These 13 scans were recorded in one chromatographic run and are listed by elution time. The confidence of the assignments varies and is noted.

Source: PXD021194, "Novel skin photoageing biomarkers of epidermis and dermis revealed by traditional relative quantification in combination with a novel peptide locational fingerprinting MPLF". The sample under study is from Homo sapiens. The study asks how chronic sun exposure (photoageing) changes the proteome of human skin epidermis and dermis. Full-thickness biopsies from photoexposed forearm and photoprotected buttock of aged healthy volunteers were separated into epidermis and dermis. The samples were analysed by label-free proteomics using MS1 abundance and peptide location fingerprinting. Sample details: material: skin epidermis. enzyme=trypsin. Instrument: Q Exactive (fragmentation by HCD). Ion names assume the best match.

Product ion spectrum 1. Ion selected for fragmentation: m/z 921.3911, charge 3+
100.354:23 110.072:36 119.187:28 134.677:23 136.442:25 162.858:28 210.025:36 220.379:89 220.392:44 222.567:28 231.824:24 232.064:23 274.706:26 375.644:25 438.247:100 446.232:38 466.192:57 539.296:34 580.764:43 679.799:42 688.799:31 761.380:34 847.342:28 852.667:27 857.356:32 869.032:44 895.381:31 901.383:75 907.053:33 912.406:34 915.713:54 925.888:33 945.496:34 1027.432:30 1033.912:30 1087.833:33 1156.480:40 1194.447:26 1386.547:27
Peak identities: y4+ 438.247, y5+ 539.296, y8+ 912.406, y9+ 1027.432, y10+ 1156.480, y12+ 1386.547, b9++ 580.764, b11++ 688.799, b15++ 925.888, y8-NH3+ 895.381, b11-H2O++ 679.799, p-NH3+++ 915.713, H immonium 110.072
Leading candidate: RGHRHQ[+0.9840]EEESETEEDEEDTPGHK (0.75)
Precursor neutral mass: 2761.151 Da

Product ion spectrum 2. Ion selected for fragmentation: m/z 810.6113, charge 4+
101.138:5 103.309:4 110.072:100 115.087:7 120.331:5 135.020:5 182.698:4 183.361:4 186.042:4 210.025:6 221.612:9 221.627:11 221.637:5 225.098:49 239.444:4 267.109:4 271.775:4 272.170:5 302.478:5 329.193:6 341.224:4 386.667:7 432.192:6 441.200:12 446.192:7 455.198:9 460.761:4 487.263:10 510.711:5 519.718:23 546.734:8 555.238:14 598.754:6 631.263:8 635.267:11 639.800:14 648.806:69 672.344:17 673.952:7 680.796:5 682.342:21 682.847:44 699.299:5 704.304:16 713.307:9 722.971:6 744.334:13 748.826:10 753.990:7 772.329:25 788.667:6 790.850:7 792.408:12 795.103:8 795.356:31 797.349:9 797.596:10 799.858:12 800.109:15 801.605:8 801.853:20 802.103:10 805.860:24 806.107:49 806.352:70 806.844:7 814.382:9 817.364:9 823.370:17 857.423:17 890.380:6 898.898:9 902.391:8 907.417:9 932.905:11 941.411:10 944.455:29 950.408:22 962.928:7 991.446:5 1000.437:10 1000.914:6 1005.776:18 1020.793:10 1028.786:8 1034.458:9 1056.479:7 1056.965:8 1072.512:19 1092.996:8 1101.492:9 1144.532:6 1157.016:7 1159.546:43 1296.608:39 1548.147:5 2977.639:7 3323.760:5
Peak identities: y2+ 272.170, y3+ 329.193, y5+ 487.263, y7+ 672.344, y9+ 857.423, y10+ 944.455, y16++ 814.382, y18++ 907.417, y29+++ 1034.458, b2+ 225.098, b5+ 635.267, b6+ 772.329, b6++ 386.667, b7++ 455.198, b8++ 519.718, b9++ 555.238, b10++ 598.754, b12++ 713.307, b13++ 748.826, y11-NH3+ 1056.479, y18-NH3++ 898.898, y19-NH3++ 962.928, y21-NH3++ 1056.965, y23-NH3++ 1157.016, b7-H2O++ 446.192, b8-H2O++ 510.711, b12-H2O++ 704.304, a6+ 744.334, p-H2O++++ 805.860, p-NH3++++ 806.107, internal HE 267.109, H immonium 110.072, p-NH3++++ 13C 806.352
Leading candidate: HSWSHHHEASTQADSSRHSQ[+0.9840]SGQGQSAGPR picked at isotope +1 (0.85)
Species: Homo sapiens | Precursor neutral mass: 3238.416 Da (M+1 peak)

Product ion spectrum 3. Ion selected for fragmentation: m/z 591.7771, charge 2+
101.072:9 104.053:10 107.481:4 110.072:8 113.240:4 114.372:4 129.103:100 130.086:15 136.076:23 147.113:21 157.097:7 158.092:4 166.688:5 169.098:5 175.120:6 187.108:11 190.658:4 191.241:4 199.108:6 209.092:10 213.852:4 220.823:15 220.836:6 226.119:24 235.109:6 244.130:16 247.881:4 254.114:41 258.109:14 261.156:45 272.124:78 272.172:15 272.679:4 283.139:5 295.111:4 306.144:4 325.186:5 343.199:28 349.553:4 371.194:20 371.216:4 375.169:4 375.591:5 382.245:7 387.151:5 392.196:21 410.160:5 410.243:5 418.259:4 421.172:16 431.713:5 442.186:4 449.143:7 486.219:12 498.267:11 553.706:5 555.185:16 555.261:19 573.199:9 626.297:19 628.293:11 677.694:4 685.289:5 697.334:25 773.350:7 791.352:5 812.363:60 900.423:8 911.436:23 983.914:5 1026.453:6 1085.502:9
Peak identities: y1+ 147.113, y2+ 261.156, y3+ 392.196, y4+ 555.261, y5+ 626.297, y6+ 697.334, y7+ 812.363, y8+ 911.436, y9+ 1026.453, b1+ 157.097, b2+ 272.124, b3+ 371.194, b4+ 486.219, b6+ 628.293, b7+ 791.352, y1-NH3+ 130.086, y3-NH3+ 375.169, b2-H2O+ 254.114, b7-H2O+ 773.350, a1+ 129.103, a2+ 244.130, a3+ 343.199, internal AY 235.109, internal DAA 258.109, internal YM 295.111, internal AAY 306.144, internal DAAY 421.172, M immonium 104.053, Y immonium 136.076
Leading candidate: [+27.9949]-KDVDAAYMNK (0.90)
Precursor neutral mass: 1181.540 Da

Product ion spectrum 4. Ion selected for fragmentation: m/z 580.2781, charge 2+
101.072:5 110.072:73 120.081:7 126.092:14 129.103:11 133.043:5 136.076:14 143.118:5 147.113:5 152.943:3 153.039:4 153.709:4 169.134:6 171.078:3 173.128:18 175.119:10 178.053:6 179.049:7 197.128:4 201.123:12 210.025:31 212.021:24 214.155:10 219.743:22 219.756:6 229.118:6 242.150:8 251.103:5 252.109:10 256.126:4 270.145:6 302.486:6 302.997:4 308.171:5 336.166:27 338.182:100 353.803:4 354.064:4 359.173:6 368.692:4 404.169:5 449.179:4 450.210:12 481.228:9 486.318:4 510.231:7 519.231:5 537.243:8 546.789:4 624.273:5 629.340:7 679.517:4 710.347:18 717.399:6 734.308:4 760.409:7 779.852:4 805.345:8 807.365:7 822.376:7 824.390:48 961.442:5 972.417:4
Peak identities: y1+ 175.119, y2+ 338.182, y4+ 510.231, y6+ 710.347, y7+ 824.390, y8+ 961.442, y8++ 481.228, b3+ 336.166, b4+ 450.210, b5+ 537.243, b8+ 822.376, y7-NH3+ 807.365, b5-H2O+ 519.231, b8-NH3+ 805.345, a3+ 308.171, internal SI-CO 173.128, internal SI 201.123, internal HN 252.109, H immonium 110.072, Y immonium 136.076
Leading candidate: [+27.9949]-GIHNSIGDYR (0.85)
Species: Homo sapiens | Precursor neutral mass: 1158.542 Da

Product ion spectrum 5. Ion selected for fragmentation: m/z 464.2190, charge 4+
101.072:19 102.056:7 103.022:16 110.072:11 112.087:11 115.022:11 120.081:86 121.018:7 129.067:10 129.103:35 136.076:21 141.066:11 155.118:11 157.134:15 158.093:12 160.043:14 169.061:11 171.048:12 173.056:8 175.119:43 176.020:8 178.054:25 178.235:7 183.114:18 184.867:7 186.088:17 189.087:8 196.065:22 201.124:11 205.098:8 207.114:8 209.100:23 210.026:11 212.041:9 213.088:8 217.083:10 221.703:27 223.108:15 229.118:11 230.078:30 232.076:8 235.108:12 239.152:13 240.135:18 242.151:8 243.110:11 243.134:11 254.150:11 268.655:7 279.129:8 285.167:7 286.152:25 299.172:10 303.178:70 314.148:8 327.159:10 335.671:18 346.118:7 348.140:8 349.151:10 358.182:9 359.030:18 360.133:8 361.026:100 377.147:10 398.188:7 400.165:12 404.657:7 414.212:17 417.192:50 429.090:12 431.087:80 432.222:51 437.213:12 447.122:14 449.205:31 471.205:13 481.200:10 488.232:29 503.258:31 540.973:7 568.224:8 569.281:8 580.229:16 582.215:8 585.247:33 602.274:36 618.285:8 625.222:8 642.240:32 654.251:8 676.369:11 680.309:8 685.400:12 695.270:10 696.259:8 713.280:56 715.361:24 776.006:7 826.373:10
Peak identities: y1+ 175.119, y2+ 303.178, y3+ 432.222, y4+ 503.258, y5+ 642.240, y6+ 713.280, y7+ 826.373, y8++ 449.205, b3+ 417.192, b3++ 209.100, b4+ 488.232, b5+ 602.274, b6+ 715.361, b6++ 358.182, y1-NH3+ 158.093, y2-H2O+ 285.167, y2-NH3+ 286.152, y3-H2O+ 414.212, y5-NH3+ 625.222, y6-H2O+ 695.270, y6-NH3+ 696.259, y6-H2O++ 348.140, y11-NH3++ 618.285, b2-H2O+ 239.152, b2-NH3+ 240.135, b3-NH3+ 400.165, b4-NH3+ 471.205, b5-NH3+ 585.247, internal ANL 299.172, internal QNA 314.148, internal C[+57.0215]AN 346.118, internal QC[+57.0215]A 360.133, Q immonium 101.072, E immonium 102.056, R-NH3 immonium 112.087
Leading candidate: KQC[+57.0215]ANLQNAIADAEQR plus an aluminium ion in place of three protons (+23.958 Da), site not determined (0.90)
Species: Homo sapiens | Precursor neutral mass: 1852.847 Da

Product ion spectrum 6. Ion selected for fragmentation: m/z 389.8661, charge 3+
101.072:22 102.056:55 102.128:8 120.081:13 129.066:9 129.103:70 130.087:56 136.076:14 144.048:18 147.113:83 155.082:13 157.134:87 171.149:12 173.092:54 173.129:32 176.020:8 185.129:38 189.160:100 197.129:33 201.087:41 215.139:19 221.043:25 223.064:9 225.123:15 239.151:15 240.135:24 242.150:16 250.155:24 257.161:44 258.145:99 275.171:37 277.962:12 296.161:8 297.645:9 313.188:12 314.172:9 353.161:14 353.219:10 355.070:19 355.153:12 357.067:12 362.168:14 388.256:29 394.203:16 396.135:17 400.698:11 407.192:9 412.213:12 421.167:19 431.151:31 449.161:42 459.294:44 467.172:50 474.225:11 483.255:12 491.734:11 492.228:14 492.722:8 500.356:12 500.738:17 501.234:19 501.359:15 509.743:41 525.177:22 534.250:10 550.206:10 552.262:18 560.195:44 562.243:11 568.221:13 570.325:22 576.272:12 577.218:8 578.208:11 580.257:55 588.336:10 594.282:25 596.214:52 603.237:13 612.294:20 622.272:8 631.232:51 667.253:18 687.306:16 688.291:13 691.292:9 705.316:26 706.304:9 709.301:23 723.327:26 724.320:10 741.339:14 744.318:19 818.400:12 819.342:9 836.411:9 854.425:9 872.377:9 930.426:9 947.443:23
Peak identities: y1+ 147.113, y2+ 275.171, y3+ 388.256, y4+ 459.294, y5+ 588.336, y6+ 741.339, y7+ 854.425, b2+ 185.129, b3+ 314.172, b5+ 580.257, b6+ 709.301, y1-H2O+ 129.103, y1-NH3+ 130.087, y2-H2O+ 257.161, y2-NH3+ 258.145, y5-H2O+ 570.325, y6-H2O+ 723.327, y6-H2O++ 362.168, y7-H2O+ 836.411, b3-H2O+ 296.161, b5-H2O+ 562.243, b6-H2O+ 691.292, a2+ 157.134, a5+ 552.262, internal ALQ 313.188, internal ELE[+23.9581] 396.135, internal AELE[+23.9581] 467.172, internal ELE[+23.9581]E 525.177, Q immonium 101.072, E immonium 102.056
Leading candidate: LAELEEALQK with an aluminium ion in place of three protons (+23.958 Da) (unlocalised) (0.90)
Species: Homo sapiens | Precursor neutral mass: 1166.576 Da

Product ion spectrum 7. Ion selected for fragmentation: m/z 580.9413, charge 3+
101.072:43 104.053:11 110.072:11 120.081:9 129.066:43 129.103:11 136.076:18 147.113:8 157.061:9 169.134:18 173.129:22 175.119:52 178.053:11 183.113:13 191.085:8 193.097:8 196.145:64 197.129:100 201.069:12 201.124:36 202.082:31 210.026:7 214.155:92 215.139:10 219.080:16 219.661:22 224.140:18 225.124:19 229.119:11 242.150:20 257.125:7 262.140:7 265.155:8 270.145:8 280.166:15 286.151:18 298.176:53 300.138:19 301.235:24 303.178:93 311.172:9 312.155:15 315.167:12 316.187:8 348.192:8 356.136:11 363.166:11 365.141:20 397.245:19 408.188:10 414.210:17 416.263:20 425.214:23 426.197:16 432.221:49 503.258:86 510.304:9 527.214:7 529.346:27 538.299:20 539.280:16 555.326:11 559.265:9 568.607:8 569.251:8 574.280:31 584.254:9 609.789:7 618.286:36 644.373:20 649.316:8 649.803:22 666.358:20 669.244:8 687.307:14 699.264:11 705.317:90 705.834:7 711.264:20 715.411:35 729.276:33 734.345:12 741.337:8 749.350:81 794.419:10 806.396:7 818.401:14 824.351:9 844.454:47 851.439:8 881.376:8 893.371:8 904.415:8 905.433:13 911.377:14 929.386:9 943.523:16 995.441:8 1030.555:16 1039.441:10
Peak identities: y1+ 175.119, y2+ 303.178, y3+ 432.221, y4+ 503.258, y6+ 729.276, y6++ 365.141, y8+ 929.386, y11++ 649.803, b2+ 242.150, y2-NH3+ 286.151, y3-H2O+ 414.210, y6-H2O+ 711.264, y6-H2O++ 356.136, y7-H2O+ 824.351, y8-H2O+ 911.377, y9-H2O+ 1039.441, y10-H2O++ 584.254, y13-H2O++ 741.337, b2-H2O+ 224.140, b2-NH3+ 225.124, b3-H2O+ 311.172, b3-NH3+ 312.155, b4-H2O+ 425.214, b4-NH3+ 426.197, b5-H2O+ 538.299, b5-NH3+ 539.280, b6-H2O+ 666.358, b7-H2O+ 794.419, a1+ 101.072, a2+ 214.155, internal ISN 315.167
Leading candidate: QISNLQQSISDAEQR with an aluminium ion in place of three protons (+23.958 Da) (unlocalised) (0.90)
Species: Homo sapiens | Precursor neutral mass: 1739.802 Da

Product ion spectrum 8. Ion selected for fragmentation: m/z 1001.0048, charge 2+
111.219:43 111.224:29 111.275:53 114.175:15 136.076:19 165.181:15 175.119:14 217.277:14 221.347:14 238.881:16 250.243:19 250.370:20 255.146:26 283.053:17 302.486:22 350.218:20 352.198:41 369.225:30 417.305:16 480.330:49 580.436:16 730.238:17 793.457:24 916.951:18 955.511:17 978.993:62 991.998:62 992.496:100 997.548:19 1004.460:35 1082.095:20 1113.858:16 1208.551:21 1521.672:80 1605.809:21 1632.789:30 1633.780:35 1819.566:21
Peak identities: y1+ 175.119, y3+ 369.225, y8+ 1004.460, y10+ 1208.551, y13+ 1521.672, b4+ 480.330, b7+ 793.457, b9+ 997.548, b14+ 1632.789, y2-NH3+ 255.146, y3-NH3+ 352.198, p-H2O++ 991.998, p-NH3++ 992.496, Y immonium 136.076, b14+ 13C 1633.780
Leading candidate: LPLRPSEGFPNYC[+57.0215]TPPR (0.90)
Species: Homo sapiens | Precursor neutral mass: 1999.995 Da

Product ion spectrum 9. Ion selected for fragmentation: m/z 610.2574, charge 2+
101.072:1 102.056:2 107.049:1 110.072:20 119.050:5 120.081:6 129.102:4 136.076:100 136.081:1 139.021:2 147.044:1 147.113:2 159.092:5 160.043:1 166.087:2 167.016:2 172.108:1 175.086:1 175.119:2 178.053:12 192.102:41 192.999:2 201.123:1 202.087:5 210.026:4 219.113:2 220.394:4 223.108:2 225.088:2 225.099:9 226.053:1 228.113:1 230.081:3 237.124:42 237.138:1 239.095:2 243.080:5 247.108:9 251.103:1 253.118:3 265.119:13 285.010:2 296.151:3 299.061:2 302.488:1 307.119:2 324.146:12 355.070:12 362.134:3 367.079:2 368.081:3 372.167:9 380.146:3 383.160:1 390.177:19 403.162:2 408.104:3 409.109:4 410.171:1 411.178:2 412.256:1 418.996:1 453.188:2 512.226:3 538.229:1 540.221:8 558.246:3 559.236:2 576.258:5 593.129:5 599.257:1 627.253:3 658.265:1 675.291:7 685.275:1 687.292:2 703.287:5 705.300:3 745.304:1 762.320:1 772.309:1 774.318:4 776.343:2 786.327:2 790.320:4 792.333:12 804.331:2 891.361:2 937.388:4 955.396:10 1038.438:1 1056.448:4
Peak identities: y1+ 166.087, y2+ 253.118, y3+ 390.177, y4+ 576.258, y5+ 705.300, y6+ 792.333, y7+ 955.396, y8+ 1056.448, b2+ 265.119, y3-H2O+ 372.167, y4-H2O+ 558.246, y5-H2O+ 687.292, y6-H2O+ 774.318, y7-H2O+ 937.388, y8-H2O+ 1038.438, b2-H2O+ 247.108, b3-H2O+ 410.171, a2+ 237.124, internal YS-CO 223.108, internal HS 225.099, internal YS 251.103, internal WH-CO 296.151, internal WH 324.146, internal YSE-H2O 362.134, internal YSE 380.146, internal SEW 403.162, internal WHS 411.178, internal EWH 453.188, internal SEWH 540.221, E immonium 102.056, H immonium 110.072, F immonium 120.081, Y immonium 136.076, W immonium 159.092
Leading candidate: YTYSEWHSF (0.99)
Precursor neutral mass: 1218.500 Da

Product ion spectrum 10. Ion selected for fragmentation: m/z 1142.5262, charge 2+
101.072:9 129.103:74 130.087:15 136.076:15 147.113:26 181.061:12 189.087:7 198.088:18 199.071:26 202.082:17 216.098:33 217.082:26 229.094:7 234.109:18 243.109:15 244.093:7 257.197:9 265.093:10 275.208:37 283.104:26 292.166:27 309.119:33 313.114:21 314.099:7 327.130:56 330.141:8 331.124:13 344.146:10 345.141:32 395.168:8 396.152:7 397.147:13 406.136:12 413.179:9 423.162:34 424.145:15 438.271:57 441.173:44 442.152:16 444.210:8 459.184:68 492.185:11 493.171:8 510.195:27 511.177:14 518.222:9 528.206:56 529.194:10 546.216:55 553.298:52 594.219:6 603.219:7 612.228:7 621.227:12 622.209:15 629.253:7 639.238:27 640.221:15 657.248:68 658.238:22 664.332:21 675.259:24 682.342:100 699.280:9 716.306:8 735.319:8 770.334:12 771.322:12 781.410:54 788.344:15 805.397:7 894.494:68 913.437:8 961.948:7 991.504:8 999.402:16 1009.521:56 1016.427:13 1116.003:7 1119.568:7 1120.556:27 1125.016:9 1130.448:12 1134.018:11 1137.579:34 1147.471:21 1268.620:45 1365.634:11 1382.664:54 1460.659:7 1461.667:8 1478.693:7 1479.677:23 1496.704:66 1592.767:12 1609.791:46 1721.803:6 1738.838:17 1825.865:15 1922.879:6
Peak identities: y1+ 147.113, y2+ 275.208, y3+ 438.271, y4+ 553.298, y5+ 682.342, y6+ 781.410, y7+ 894.494, y8+ 1009.521, y9+ 1137.579, y10+ 1268.620, y11+ 1382.664, y12+ 1496.704, y13+ 1609.791, y13++ 805.397, y14+ 1738.838, y15+ 1825.865, y15++ 913.437, b2+ 217.082, b3+ 345.141, b4+ 459.184, b5+ 546.216, b6+ 675.259, b7+ 788.344, b9+ 1016.427, b10+ 1147.471, y1-H2O+ 129.103, y1-NH3+ 130.087, y2-H2O+ 257.197, y5-H2O+ 664.332, y8-H2O+ 991.504, y9-H2O+ 1119.568, y9-NH3+ 1120.556, y11-NH3+ 1365.634, y12-H2O+ 1478.693, y12-NH3+ 1479.677, y13-NH3+ 1592.767, y14-NH3+ 1721.803, y16-NH3+ 1922.879, y16-NH3++ 961.948, b2-H2O+ 199.071, b3-H2O+ 327.130, b4-H2O+ 441.173, b4-NH3+ 442.152, b5-H2O+ 528.206, b5-NH3+ 529.194, b6-H2O+ 657.248, b6-NH3+ 658.238, b7-H2O+ 770.334, b7-NH3+ 771.322, b9-NH3+ 999.402, b10-NH3+ 1130.448, a2+ 189.087, a5+ 518.222, p-NH3++ 1134.018, internal SQ-H2O 198.088, internal NS 202.082, internal SQ 216.098, internal NN 229.094, internal QN 243.109, internal QD 244.093, internal YK 292.166, internal NSE-H2O 313.114, internal SQN 330.141, internal NSE 331.124, internal VED 344.146, internal NSEL 444.210, Q immonium 101.072, Y immonium 136.076
Leading candidate: [+27.9949]-TSQNSELNNMQDLVEDYKK (0.55); else T[+27.9949]SQNSELNNMQDLVEDYKK (0.20); else TS[+27.9949]QNSELNNMQDLVEDYKK (0.10)
The peaks do not settle the modification site.
Species: Homo sapiens | Precursor neutral mass: 2283.038 Da

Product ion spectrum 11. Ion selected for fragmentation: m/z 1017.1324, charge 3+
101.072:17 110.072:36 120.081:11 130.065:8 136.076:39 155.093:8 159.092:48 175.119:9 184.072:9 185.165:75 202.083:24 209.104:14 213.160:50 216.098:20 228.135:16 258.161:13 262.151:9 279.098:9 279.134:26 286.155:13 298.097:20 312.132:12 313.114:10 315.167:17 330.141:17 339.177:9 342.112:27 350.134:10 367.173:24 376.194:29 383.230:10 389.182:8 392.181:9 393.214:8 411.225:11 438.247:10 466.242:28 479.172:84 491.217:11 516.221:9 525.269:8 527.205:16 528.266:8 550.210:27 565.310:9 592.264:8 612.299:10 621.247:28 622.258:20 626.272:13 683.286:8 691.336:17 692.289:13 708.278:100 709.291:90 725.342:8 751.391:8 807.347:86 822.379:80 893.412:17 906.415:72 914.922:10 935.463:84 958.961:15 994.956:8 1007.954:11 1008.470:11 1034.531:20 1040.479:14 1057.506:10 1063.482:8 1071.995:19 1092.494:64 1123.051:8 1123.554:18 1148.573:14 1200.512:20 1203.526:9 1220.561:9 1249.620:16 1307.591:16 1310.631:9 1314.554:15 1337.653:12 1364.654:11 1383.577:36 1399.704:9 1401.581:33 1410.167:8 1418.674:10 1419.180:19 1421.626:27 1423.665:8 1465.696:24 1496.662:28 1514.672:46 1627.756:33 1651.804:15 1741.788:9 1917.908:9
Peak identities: none
Leading candidate: unassigned
Precursor neutral mass: 3048.375 Da

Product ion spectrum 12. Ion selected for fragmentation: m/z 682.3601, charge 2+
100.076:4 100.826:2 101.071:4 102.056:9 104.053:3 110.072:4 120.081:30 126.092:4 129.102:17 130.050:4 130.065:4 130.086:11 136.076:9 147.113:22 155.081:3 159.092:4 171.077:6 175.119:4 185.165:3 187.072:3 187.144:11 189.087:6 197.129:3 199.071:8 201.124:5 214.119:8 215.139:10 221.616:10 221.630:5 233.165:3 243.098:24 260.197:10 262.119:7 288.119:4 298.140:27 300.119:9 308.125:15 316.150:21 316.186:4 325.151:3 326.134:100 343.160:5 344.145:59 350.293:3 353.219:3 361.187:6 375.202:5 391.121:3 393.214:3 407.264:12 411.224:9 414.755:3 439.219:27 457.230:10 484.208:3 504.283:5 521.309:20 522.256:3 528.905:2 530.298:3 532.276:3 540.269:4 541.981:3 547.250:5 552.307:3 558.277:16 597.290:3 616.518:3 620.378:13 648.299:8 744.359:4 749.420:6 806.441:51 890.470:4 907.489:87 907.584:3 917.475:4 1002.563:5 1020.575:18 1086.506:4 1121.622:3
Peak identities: y1+ 147.113, y2+ 260.197, y3+ 407.264, y4+ 521.309, y5+ 620.378, y6+ 749.420, y7+ 806.441, y8+ 907.489, y9+ 1020.575, y10+ 1121.622, b2+ 243.098, b3+ 344.145, b4+ 457.230, b5+ 558.277, y1-H2O+ 129.102, y1-NH3+ 130.086, y4-NH3+ 504.283, y8-NH3+ 890.470, y9-H2O+ 1002.563, y10-H2O++ 552.307, b3-H2O+ 326.134, b4-H2O+ 439.219, b5-H2O+ 540.269, b6-H2O+ 597.290, b10-H2O+ 1086.506, a1+ 100.076, a3+ 316.150, internal GE 187.072, internal TL-CO 187.144, internal TL-H2O 197.129, internal VN 214.119, internal TL 215.139, internal NF 262.119, internal TGE 288.119, internal TLT 316.186, internal EVN-H2O 325.151, internal EVN 343.160, internal VNF 361.187, internal NFL 375.202, E immonium 102.056, F immonium 120.081
Leading candidate: [+27.9949]-VDTLTGEVNFLK (0.90)
Species: Homo sapiens | Precursor neutral mass: 1362.706 Da

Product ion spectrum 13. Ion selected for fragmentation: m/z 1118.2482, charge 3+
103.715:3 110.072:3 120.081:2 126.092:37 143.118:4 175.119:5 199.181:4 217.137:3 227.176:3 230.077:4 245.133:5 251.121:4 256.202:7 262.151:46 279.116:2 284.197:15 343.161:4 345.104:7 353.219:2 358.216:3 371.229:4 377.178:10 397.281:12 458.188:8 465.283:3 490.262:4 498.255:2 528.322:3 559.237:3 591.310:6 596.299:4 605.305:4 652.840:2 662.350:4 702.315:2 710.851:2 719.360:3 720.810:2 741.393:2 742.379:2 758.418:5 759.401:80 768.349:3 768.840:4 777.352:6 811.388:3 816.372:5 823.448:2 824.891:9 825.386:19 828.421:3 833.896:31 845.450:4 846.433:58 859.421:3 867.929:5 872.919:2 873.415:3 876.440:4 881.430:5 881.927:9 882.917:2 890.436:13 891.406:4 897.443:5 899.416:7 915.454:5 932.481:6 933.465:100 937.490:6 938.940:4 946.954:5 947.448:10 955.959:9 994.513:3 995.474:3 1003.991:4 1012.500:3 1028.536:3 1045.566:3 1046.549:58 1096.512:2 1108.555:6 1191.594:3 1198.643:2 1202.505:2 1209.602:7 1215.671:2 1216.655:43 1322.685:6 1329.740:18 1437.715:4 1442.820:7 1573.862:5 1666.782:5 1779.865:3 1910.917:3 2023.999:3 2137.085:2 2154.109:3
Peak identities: y1+ 175.119, y2+ 262.151, y7+ 758.418, y8+ 845.450, y9+ 932.481, y10+ 1045.566, y11+ 1216.655, y12+ 1329.740, y14+ 1573.862, b2+ 227.176, b4+ 465.283, b7+ 823.448, b8+ 937.490, b9+ 994.513, b10+ 1108.555, b11+ 1209.602, b11++ 605.305, b12+ 1322.685, b13+ 1437.715, b13++ 719.360, b15+ 1666.782, b15++ 833.896, b16+ 1779.865, b16++ 890.436, b17+ 1910.917, b17++ 955.959, b18+ 2023.999, b18++ 1012.500, b19+ 2137.085, y7-NH3+ 741.393, y8-NH3+ 828.421, y9-NH3+ 915.454, y10-NH3+ 1028.536, b11-H2O+ 1191.594, b11-H2O++ 596.299, b12-H2O++ 652.840, b13-NH3++ 710.851, b15-H2O++ 824.891, b15-NH3++ 825.386, b16-H2O++ 881.430, b16-NH3++ 881.927, b17-H2O++ 946.954, b17-NH3++ 947.448, b18-NH3++ 1003.991, a2+ 199.181, internal IM-CO 217.137, internal DN 230.077, internal IM 245.133, internal LDN 343.161, internal DND 345.104, internal IML 358.216, internal LDND 458.188, H immonium 110.072, F immonium 120.081
Leading candidate: IITHPNFNGNTLDNDIMLIK[+43.0058]LSSPATLNSR (0.90)
Species: Sus scrofa | Precursor neutral mass: 3351.723 Da